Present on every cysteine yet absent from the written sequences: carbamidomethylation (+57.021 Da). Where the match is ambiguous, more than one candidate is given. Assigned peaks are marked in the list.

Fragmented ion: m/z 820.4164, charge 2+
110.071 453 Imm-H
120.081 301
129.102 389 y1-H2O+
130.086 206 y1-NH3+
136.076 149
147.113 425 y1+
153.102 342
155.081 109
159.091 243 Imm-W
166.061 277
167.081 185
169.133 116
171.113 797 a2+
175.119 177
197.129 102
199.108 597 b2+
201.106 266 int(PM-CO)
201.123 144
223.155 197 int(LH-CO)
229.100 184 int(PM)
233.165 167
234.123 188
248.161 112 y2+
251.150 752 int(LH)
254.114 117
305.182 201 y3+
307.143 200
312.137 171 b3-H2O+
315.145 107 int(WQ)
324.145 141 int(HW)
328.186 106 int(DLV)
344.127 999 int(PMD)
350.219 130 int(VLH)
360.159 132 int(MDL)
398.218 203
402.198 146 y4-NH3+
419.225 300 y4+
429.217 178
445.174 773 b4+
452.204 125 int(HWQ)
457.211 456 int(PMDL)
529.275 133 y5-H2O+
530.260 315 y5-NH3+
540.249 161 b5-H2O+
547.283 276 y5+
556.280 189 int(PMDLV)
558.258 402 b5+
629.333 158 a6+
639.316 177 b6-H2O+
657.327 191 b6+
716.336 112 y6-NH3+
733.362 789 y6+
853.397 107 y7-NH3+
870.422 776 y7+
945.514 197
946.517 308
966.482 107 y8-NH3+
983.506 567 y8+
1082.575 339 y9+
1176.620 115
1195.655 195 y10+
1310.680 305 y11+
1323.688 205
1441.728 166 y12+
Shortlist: {"TPMDLVLHWQNGTK": "99%"}
Modified residues: none
Formula: C73H114N20O21S
Error: -0.3 ppm
Backbone bonds with an ion: 12 of 13
Source protein: Ankyrin repeat domain-containing protein 1 (ANKRD1, Q15327)
Position in protein: 287-300
Species: Homo sapiens

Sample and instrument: This sample is of Homo sapiens origin. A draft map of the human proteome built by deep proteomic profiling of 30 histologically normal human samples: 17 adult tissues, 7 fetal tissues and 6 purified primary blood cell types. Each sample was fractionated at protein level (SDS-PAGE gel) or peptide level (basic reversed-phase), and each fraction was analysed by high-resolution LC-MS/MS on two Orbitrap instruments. Conditions of this sample: clinical group: histologically normal; time: adult; material: heart; extract: basic reversed-phase peptide fractionation; method: basic reversed-phase fractionation, LTQ Orbitrap Elite; fraction: 05. The protein sample was treated with trypsin for digestion. Fragmentation mode: HCD.